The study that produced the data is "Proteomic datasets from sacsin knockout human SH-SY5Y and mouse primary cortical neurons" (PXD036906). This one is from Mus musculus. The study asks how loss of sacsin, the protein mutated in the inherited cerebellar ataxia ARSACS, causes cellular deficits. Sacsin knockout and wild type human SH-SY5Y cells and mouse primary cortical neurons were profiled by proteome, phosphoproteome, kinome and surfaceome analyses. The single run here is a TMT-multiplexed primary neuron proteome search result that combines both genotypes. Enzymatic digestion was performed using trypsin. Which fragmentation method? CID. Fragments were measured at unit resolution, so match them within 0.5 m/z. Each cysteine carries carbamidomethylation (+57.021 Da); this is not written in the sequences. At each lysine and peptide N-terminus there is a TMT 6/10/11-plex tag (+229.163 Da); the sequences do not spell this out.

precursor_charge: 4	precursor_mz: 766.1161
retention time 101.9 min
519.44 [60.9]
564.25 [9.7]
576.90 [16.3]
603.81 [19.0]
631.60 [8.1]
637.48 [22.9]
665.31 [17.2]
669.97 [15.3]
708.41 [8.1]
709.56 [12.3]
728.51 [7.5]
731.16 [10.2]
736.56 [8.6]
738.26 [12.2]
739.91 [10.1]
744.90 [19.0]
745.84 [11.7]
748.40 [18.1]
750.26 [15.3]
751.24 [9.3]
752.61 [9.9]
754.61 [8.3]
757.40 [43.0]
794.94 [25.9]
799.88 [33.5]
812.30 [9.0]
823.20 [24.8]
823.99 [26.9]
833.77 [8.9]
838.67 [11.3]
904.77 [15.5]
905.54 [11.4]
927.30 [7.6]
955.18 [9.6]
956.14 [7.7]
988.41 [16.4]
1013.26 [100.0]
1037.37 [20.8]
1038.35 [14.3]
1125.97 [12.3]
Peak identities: y_8 2+ (519.44) | y_4 (564.25) | y_9 2+ (576.90) | y_5 (665.31) | y_12-H2O 2+ (728.51) | b_10 2+ (738.26) | b_11 2+ (794.94) | y_6 (812.30) | b_15 2+ (1013.26) | y_8 (1037.37) | y_8 iso1 (1038.35) | b_17 2+ (1125.97)
Peptide candidates:
  LDWSHNFTNMLGYTDPQFTELM(ox)R - probable, 90%
Mods: oxidation on M22 | Chemical formula: C134[13C]4H202N33[15N]O41S2 | Backbone bonds with an ion: 7 of 22 | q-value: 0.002 | Neutral mass: 3060.435 Da | Order not fixed by the main ion series: L1-M10, G12-T14, P16-Q17, E20-R23